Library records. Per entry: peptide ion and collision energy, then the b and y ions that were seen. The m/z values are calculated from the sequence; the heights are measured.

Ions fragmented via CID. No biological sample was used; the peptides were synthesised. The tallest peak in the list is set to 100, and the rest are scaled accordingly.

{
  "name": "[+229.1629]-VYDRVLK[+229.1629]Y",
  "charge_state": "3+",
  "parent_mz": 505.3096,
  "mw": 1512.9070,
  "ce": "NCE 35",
  "Mz": [454.300, 607.329, 492.302, 382.219, 539.339, 652.423, 593.345, 751.492, 182.081, 488.295, 329.239, 376.249, 431.753, 666.924, 511.813, 763.430],
  "intensity": [100, 55, 48, 30, 25, 21, 18, 18, 16, 15, 10, 6, 6, 6, 1, 1],
  "label": ["y5++", "b3+", "b2+", "b4++", "y2+", "y3+", "y7++", "y4+", "y1+", "b6++", "b1+", "y4++", "b5++", "b7++", "y6++", "b4+"]
}

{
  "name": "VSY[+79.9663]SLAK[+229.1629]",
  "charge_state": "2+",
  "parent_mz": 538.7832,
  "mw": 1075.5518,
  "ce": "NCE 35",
  "Mz": [447.313, 376.276, 489.249, 647.429, 630.253, 517.169, 560.397, 890.459, 701.291, 430.137, 445.733, 187.108],
  "intensity": [100, 58, 22, 20, 17, 15, 15, 13, 10, 9, 8, 2],
  "label": ["y2+", "y1+", "y6++", "y4+", "b5+", "b4+", "y3+", "y5+", "b6+", "b3+", "y5++", "b2+"]
}

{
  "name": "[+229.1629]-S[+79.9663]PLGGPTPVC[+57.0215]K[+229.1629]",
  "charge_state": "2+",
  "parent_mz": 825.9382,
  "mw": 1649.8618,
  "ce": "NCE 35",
  "Mz": [1254.708, 732.428, 397.169, 376.276, 930.528, 1044.571, 987.549, 664.327, 721.348, 536.306, 579.331, 607.305, 627.858, 1275.601, 919.449, 1115.570, 522.789, 635.375, 818.401, 833.475, 1016.502, 1157.655, 465.768, 494.221],
  "intensity": [100, 82, 45, 35, 35, 35, 33, 21, 21, 18, 18, 13, 13, 10, 9, 9, 7, 5, 5, 5, 5, 4, 2, 1],
  "label": ["y10+", "y4+", "b1+", "y1+", "y6+", "y8+", "y7+", "b4+", "b5+", "y2+", "y9++", "b3+", "y10++", "b10+", "b7+", "b9+", "y8++", "y3+", "b6+", "y5+", "b8+", "y9+", "y6++", "b2+"]
}

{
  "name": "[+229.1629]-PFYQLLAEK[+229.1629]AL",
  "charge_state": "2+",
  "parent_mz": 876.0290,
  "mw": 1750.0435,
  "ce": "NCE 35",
  "Mz": [774.963, 810.482, 765.413, 760.477, 991.581, 986.645, 1191.661, 560.397, 1062.619, 637.355, 689.440, 1114.703, 1277.767, 878.497, 474.291, 1424.835, 557.855, 639.387, 712.921],
  "intensity": [100, 78, 55, 50, 40, 32, 31, 24, 24, 22, 21, 21, 19, 15, 14, 5, 4, 3, 2],
  "label": ["b9++", "b10++", "b4+", "y5+", "b6+", "y7+", "b8+", "y3+", "b7+", "b3+", "y4+", "y8+", "y9+", "b5+", "b2+", "y10+", "y8++", "y9++", "y10++"]
}